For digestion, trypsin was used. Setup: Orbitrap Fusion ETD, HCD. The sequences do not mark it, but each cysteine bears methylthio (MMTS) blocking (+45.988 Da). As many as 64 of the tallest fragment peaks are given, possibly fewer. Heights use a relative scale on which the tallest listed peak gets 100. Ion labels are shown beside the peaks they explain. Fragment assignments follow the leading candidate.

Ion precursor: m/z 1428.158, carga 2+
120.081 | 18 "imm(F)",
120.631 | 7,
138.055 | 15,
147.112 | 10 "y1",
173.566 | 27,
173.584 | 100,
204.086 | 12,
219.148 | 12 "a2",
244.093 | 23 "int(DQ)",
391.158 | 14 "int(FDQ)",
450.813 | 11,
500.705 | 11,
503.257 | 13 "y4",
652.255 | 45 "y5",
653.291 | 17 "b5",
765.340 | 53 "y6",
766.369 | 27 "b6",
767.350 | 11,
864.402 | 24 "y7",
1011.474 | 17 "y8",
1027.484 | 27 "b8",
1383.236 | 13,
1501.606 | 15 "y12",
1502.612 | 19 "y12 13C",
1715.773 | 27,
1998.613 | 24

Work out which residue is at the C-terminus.
It is lysine (K).

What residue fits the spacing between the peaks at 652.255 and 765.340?
Gap of 113.085 observed, consistent with residue mass 113.084 for leucine or isoleucine (L/I).

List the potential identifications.
- VFDQYLNFITLEDDMFVLCNQNK: very strong

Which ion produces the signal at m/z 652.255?
m/z 652.255 is identified as y5, representing the last 5 residues (CNQNK), charge 1+.

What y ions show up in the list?
y1, y4, y5, y6, y7, y8 and y12.